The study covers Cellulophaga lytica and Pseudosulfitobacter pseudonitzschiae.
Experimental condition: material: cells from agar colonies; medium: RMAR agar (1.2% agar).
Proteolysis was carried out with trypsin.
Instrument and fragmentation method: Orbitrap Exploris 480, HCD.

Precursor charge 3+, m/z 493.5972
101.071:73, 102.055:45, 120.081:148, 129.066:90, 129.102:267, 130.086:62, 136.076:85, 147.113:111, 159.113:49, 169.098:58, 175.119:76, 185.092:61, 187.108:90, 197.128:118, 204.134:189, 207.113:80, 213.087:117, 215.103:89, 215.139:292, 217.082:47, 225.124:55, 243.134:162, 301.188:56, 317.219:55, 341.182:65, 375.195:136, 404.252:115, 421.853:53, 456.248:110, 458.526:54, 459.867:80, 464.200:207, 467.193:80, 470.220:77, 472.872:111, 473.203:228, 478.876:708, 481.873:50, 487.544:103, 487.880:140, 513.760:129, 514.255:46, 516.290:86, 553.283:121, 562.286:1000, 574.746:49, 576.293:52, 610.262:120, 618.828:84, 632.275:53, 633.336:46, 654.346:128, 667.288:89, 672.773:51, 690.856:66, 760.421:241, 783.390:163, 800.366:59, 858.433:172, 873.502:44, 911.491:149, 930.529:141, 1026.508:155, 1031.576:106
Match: ELIPDKESYSLGK (prob. 0.99)
Calculated monoisotopic mass: 1477.7664 Da
Precursor mass error: +2.3 ppm
Intensity explained: 50%
Cleavages seen: 10 of 12
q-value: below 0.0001
Measured neutral mass: 1477.770 Da
Order taken from the database: E1-L2, S8-Y9
Peaks accounted for: 147.113 -> y1; 204.134 -> y2; 317.219 -> y3; 159.113 -> y3²⁺; 404.252 -> y4; 654.346 -> y6; 783.390 -> y7; 911.491 -> y8; 456.248 -> y8²⁺; 1026.508 -> y9; 513.760 -> y9²⁺; 562.286 -> y10²⁺; 375.195 -> y10³⁺; 618.828 -> y11²⁺; 243.134 -> b2; 129.102 -> y1-H2O; 130.086 -> y1-NH3; 187.108 -> y2-NH3; 553.283 -> y10-H2O²⁺; 225.124 -> b2-H2O; 102.055 -> a1; 215.139 -> a2; 185.092 -> int PD-CO; 213.087 -> int PD; 217.082 -> int ES; 341.182 -> int PDK; 136.076 -> imm(Y)